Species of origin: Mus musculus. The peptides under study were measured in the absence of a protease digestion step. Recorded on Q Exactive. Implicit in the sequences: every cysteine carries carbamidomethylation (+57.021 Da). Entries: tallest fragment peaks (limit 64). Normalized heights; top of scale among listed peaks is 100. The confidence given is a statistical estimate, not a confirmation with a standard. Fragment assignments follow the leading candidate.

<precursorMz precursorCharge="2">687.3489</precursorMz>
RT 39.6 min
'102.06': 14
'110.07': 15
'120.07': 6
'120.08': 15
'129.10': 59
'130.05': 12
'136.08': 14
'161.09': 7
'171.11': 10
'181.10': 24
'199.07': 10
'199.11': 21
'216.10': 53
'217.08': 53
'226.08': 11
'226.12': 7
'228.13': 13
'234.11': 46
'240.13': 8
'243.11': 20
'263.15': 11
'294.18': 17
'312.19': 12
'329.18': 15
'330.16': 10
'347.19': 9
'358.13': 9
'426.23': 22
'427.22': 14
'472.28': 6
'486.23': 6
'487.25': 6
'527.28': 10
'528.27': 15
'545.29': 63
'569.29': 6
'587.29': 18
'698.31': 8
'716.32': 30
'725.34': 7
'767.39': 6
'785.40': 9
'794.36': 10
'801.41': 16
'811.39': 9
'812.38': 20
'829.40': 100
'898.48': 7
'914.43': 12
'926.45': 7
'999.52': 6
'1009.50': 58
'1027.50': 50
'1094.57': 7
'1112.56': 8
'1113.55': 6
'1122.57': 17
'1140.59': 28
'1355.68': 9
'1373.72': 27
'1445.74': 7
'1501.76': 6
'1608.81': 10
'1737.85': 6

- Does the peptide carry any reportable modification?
  No, none.

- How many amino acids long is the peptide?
  A total of 12 residues.

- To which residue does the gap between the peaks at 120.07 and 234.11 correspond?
  They sit 114.04 apart, and that matches asparagine (N) (residue mass 114.04).

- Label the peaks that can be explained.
  y1 +T (120.07), y2 +N (234.11), y3 +I (347.19), y5 +PT (545.29), b2 +NQ (243.11), b3 +D (358.13), b4 +K (486.23), b6 +TE (716.32), b7 +I (829.40), b8 +P (926.45), b9 +T (1027.50), b10 +I (1140.59), y1-H2O (102.06), y2-H2O (216.10), y2-NH3 (217.08), y3-H2O (329.18), y3-NH3 (330.16), y5-H2O (527.28), y5-NH3 (528.27), b2-NH3 (226.08), b6-H2O (698.31), b7-H2O (811.39), b7-NH3 (812.38), b9-H2O (1009.50), b10-H2O (1122.57), a7 (801.41), internal-PT-CO (171.11), internal-PT-H2O (181.10), internal-PT (199.11), internal-IN (228.13), internal-IPT-H2O (294.18), internal-IPT (312.19), internal-PTIN (426.23), internal-KTEI (472.28)

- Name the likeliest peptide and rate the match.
  NQDKTEIPTINT (confident, 99%)

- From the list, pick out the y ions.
  y1, y2, y3 and y5.

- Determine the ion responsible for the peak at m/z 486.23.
  That peak, m/z 486.23, is b4: the first 4 residues (NQDK), charge 1+.

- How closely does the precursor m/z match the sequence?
  Expected m/z 687.3490; deviation -0.1 ppm.